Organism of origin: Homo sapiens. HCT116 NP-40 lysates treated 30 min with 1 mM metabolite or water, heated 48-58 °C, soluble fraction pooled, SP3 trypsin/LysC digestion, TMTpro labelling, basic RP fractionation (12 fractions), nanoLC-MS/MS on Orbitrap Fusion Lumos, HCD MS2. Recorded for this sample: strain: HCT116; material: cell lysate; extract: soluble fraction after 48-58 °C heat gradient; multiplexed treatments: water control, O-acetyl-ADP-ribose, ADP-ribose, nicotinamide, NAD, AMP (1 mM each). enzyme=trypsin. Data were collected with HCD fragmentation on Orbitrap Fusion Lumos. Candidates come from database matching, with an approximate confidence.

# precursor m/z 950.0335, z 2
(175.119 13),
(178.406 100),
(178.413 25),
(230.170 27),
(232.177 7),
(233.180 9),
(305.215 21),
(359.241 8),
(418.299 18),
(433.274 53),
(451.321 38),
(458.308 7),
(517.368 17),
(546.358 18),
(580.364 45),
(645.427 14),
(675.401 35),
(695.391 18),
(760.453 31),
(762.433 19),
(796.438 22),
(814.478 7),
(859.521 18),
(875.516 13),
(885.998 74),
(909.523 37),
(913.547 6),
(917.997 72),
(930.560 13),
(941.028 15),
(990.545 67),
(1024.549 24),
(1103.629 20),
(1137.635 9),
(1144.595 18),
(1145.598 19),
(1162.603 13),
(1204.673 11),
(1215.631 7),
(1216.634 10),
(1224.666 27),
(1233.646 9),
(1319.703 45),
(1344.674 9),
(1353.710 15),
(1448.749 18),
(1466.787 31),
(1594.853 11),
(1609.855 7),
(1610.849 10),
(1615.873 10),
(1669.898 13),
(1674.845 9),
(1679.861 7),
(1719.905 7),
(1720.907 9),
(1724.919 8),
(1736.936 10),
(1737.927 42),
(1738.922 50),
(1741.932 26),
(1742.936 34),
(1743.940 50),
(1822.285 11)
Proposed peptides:
- (tmtpro)-QLESLDLTDEK(tmtpro) (99%)
Molecular formula: C70[13C]14H141N15[15N]4O29
Calculated mass: 1898.0494 Da
Precursor error: +1.6 ppm
Bonds covered: 10 of 10
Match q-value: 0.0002
Protein match: Protein FAM118B (FAM118B, Q9BPY3)
Protein positions: 178-188
Protein's organism: Homo sapiens
Neutral mass: 1898.052 Da
Peak annotations:
(175.119 13) <unassigned>,
(178.406 100) <unassigned>,
(178.413 25) <unassigned>,
(230.170 27) <unassigned>,
(232.177 7) <unassigned>,
(233.180 9) <unassigned>,
(305.215 21) <cleaved tag>,
(359.241 8) <unassigned>,
(418.299 18) <unassigned>,
(433.274 53) <b1>,
(451.321 38) <y1>,
(458.308 7) <unassigned>,
(517.368 17) <unassigned>,
(546.358 18) <b2>,
(580.364 45) <y2>,
(645.427 14) <unassigned>,
(675.401 35) <b3>,
(695.391 18) <y3>,
(760.453 31) <unassigned>,
(762.433 19) <b4>,
(796.438 22) <y4>,
(814.478 7) <unassigned>,
(859.521 18) <unassigned>,
(875.516 13) <b5>,
(885.998 74) <unassigned>,
(909.523 37) <y5>,
(913.547 6) <unassigned>,
(917.997 72) <unassigned>,
(930.560 13) <unassigned>,
(941.028 15) <precursor-18^2+>,
(990.545 67) <b6>,
(1024.549 24) <y6>,
(1103.629 20) <b7>,
(1137.635 9) <y7>,
(1144.595 18) <unassigned>,
(1145.598 19) <unassigned>,
(1162.603 13) <unassigned>,
(1204.673 11) <b8>,
(1215.631 7) <unassigned>,
(1216.634 10) <unassigned>,
(1224.666 27) <y8>,
(1233.646 9) <unassigned>,
(1319.703 45) <b9>,
(1344.674 9) <unassigned>,
(1353.710 15) <y9>,
(1448.749 18) <b10>,
(1466.787 31) <y10>,
(1594.853 11) <unassigned>,
(1609.855 7) <unassigned>,
(1610.849 10) <unassigned>,
(1615.873 10) <unassigned>,
(1669.898 13) <unassigned>,
(1674.845 9) <unassigned>,
(1679.861 7) <unassigned>,
(1719.905 7) <unassigned>,
(1720.907 9) <unassigned>,
(1724.919 8) <unassigned>,
(1736.936 10) <unassigned>,
(1737.927 42) <unassigned>,
(1738.922 50) <unassigned>,
(1741.932 26) <unassigned>,
(1742.936 34) <unassigned>,
(1743.940 50) <unassigned>,
(1822.285 11) <unassigned>